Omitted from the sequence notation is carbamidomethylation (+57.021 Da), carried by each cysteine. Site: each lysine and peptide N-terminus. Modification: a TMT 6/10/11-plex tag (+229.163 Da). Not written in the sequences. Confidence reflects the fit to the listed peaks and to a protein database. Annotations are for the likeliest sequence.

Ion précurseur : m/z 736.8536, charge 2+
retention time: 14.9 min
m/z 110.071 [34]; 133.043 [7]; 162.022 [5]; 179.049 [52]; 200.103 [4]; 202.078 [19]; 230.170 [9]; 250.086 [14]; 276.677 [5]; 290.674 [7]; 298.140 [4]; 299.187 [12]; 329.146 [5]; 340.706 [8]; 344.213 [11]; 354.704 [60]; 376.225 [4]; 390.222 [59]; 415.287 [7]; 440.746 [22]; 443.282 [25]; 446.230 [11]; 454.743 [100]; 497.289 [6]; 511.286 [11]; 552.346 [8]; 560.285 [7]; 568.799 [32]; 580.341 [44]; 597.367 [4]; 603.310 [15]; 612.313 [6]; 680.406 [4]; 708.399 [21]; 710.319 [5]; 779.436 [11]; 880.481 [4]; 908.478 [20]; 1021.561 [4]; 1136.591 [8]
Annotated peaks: [(179.049, "y1"), (250.086, "y2"), (344.213, "b1"), (443.282, "b2"), (580.341, "b3"), (708.399, "b4"), (779.436, "b5"), (390.222, "b5^2"), (908.478, "b6"), (454.743, "b6^2"), (1021.561, "b7"), (511.286, "b7^2"), (1136.591, "b8"), (568.799, "b8^2"), (612.313, "b9^2"), (446.230, "b6-NH3^2"), (560.285, "b8-NH3^2"), (603.310, "b9-H2O^2"), (415.287, "a2"), (552.346, "a3"), (680.406, "a4"), (880.481, "a6"), (200.103, "internal-QA"), (329.146, "internal-QAE"), (110.071, "Imm-H"), (133.043, "Imm-C(cam)"), (230.170, "intact tag")]
Proposed sequence: NVHQAEIDSAC
Confidence: 0.99
Bonds covered: 10 of 10 | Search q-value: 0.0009

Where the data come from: Taxon: Chryseobacterium sp. P567. Conditions of this sample: strain: WX1; material: cells; time: 24 h; medium: doxycycline degradation medium. Peptides were generated by digestion with trypsin. Instrument = Orbitrap Exploris 480; fragmentation = HCD.